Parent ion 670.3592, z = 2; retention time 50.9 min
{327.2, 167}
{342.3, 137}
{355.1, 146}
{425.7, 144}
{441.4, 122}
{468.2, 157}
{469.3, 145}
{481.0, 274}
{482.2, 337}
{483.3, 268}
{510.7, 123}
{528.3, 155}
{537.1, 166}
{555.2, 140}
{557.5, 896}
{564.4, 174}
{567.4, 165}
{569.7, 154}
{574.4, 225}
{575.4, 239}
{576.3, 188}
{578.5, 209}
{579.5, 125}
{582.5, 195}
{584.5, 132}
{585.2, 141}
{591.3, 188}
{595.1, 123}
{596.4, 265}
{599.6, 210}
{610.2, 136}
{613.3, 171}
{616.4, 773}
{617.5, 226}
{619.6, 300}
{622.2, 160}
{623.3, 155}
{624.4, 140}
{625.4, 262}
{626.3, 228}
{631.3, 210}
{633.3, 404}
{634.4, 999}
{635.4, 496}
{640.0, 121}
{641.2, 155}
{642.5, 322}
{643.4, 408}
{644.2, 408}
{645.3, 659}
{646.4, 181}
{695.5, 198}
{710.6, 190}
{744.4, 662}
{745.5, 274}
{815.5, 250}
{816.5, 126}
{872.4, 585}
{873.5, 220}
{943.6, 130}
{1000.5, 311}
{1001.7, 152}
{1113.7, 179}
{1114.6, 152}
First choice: LLLGAGAVAY[Phospho]GVR
Certainty: 99%
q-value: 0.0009; From protein: Prohibitin-2 (PHB2, Q99623); Position in protein: 25-37; Species: Homo sapiens; Precursor neutral mass: 1338.704 Da; Stretches of unproven order: Y10-R13
Explained peaks: b5 = 468.2, y11++ = 557.5, y4 = 574.4, b7-H2O = 578.5, b7 = 596.4, y5 = 645.3, y5 isotope = 646.4, b8 = 695.5, y6 = 744.4, y6 isotope = 745.5, y7 = 815.5, y7 isotope = 816.5, y8 = 872.4, y8 isotope = 873.5, y9 = 943.6, y10 = 1000.5, y10 isotope = 1001.7, y11 = 1113.7, y11 isotope = 1114.6

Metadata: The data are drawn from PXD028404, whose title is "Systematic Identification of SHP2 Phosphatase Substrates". The sample originates from Homo sapiens. Sample conditions: strain: HEK293 SHP2 knockout; material: cells; genotype: SHP2 C459S/D425A substrate-trapping mutant; treatment: EGF; extract: global, PT66 phosphotyrosine antibody and PolyMAC enrichment. Proteolysis was carried out with trypsin. MS instrument: LTQ Orbitrap Velos | fragmentation: CID. Fragments were measured at unit resolution, so match them within 0.5 m/z.